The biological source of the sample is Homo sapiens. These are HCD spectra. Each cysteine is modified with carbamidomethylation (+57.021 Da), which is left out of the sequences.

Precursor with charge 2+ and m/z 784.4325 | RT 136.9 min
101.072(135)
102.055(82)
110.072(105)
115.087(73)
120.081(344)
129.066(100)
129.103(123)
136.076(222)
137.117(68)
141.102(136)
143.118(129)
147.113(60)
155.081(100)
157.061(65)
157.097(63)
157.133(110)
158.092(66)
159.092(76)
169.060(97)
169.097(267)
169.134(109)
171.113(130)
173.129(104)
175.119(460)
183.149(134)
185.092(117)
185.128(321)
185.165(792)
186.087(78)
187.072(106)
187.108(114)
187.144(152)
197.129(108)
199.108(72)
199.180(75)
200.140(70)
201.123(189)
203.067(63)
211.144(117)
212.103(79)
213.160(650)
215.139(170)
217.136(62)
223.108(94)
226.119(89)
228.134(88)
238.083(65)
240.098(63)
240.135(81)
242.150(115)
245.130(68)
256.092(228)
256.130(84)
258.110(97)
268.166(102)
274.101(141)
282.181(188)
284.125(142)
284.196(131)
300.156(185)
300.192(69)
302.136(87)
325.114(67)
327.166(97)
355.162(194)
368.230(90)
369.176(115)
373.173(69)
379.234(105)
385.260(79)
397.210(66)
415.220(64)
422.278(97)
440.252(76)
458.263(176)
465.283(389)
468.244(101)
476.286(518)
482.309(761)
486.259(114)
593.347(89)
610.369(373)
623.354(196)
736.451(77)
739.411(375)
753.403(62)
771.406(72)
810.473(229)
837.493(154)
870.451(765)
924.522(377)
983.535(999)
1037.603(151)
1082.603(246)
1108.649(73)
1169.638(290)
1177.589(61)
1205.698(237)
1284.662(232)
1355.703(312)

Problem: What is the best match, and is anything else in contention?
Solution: VLADSVLMEQPPLR
Reliability: 99%

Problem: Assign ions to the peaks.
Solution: 101.072 (imm(Q)); 102.055 (imm(E)); 157.133 (LA-CO internal); 158.092 (y1-NH3); 169.097 (SV-H2O internal); 175.119 (y1); 183.149 (PL-CO internal); 185.128 (LA internal); 185.165 (a2); 187.072 (AD internal); 187.108 (SV internal); 203.067 (DS internal); 211.144 (PL internal); 213.160 (b2); 217.136 (LM-CO internal); 226.119 (QP internal); 240.098 (EQ-H2O internal); 245.130 (LM internal); 258.110 (EQ internal); 282.181 (SVL-H2O internal); 284.125 (DSV-H2O internal); 284.196 (b3); 300.156 (LAD internal); 300.192 (SVL internal); 302.136 (DSV internal); 355.162 (EQP internal); 368.230 (y3-NH3); 373.173 (ADSV internal); 385.260 (y3); 415.220 (DSVL internal); 458.263 (a5); 465.283 (y4-NH3); 468.244 (b5-H2O); 482.309 (y4); 486.259 (b5); 593.347 (y5-NH3); 610.369 (y5); 739.411 (y6); 870.451 (y7); 983.535 (y8); 1082.603 (y9); 1169.638 (y10); 1284.662 (y11); 1355.703 (y12)

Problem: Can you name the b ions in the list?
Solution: b2, b3 and b5.

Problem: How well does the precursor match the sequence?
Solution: The theoretical m/z is 784.4293, which gives an error of +4.1 ppm.